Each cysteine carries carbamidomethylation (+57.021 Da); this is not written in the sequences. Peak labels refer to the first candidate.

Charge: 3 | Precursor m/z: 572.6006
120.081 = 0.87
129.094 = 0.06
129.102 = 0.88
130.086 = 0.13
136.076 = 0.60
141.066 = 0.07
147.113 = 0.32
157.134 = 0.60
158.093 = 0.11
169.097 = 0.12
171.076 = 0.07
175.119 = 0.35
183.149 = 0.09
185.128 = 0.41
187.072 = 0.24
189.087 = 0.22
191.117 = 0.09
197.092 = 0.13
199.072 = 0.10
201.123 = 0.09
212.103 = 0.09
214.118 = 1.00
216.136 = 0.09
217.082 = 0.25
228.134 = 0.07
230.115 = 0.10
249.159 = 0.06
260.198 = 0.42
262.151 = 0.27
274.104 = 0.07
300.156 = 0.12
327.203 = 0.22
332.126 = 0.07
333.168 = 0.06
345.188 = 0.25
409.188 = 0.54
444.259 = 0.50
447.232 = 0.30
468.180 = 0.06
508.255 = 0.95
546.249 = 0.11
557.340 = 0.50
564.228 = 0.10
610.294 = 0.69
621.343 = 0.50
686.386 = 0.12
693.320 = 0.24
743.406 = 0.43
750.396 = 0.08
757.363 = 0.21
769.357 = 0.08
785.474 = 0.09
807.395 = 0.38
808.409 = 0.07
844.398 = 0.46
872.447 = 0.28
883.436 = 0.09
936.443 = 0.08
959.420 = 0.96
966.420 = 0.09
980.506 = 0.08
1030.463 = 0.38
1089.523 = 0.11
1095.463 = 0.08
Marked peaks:
175.12  y1 +R
262.15  y2 +S
409.19  y3 +M[+15.9949]
508.26  y4 +V
621.34  y5 +L
750.40  y6 +E
807.40  y7 +G
936.44  y8 +E
216.14  b2 +SK
546.25  b5 +DTN
693.32  b6 +F
966.42  b9 +SEG
1095.46  b10 +E
158.09  y1-NH3
345.19  y3-CH4SO
444.26  y4-CH4SO
557.34  y5-CH4SO
686.39  y6-CH4SO
743.41  y7-CH4SO
872.45  y8-CH4SO
274.10  internal SEG
300.16  internal GEL
447.23  internal LVM[+15.9949]S
120.08  immonium F
Candidate: SKDTNFSEGELVM[+15.9949]SR, probability 65%; SKDTNFSEGEIVM[+15.9949]SR, probability 35%

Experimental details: Sample origin: Solanum lycopersicum. The sample: strain: Micro-Tom; material: stamens from 10 mm floral buds. Enzymatic digestion was performed using trypsin. Note that the instrument was Q Exactive.